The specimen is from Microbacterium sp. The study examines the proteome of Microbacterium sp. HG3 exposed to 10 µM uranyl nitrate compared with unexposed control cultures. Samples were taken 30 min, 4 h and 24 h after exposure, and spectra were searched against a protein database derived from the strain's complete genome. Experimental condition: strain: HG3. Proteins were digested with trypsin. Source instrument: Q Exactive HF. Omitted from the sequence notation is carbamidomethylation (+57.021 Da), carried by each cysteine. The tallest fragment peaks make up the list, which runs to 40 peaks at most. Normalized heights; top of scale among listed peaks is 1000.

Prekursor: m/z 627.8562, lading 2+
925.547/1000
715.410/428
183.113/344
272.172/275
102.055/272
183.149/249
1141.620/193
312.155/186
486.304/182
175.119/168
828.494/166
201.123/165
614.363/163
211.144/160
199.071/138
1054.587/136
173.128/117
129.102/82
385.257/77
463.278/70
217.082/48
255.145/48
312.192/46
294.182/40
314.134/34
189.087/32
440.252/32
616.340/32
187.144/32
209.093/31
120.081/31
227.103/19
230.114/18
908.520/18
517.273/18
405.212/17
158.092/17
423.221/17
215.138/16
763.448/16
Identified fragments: 175.12 y1 +R; 272.17 y2 +P; 385.26 y3 +L; 486.30 y4 +T; 614.36 y5 +Q; 715.41 y6 +T; 828.49 y7 +L; 925.55 y8 +P; 463.28 y8^2+; 1054.59 y9 +E; 1141.62 y10 +S; 201.12 b2 +IS; 158.09 y1-NH3; 255.15 y2-NH3; 908.52 y8-NH3; 183.11 b2-H2O; 312.16 b3-H2O; 173.13 a2; 183.15 int PL-CO; 187.14 int LT-CO; 189.09 int SE-CO; 199.07 int SE-H2O; 209.09 int EP-H2O; 211.14 int PL; 215.14 int LT; 217.08 int SE; 227.10 int EP; 230.11 int TQ; 294.18 int PLT-H2O; 312.19 int PLT; 314.13 int SEP; 440.25 int PLTQ; 102.06 imm E
Peptide call: ISEPLTQTLPR - almost certain, 99%
Elemental formula: C55H95N15O18
Monoisotopic mass: 1253.6980 Da
Precursor mass error: -0.1 ppm
Intensity explained: 96%
Observed mass: 1253.698 Da
Order not fixed by the main ion series: none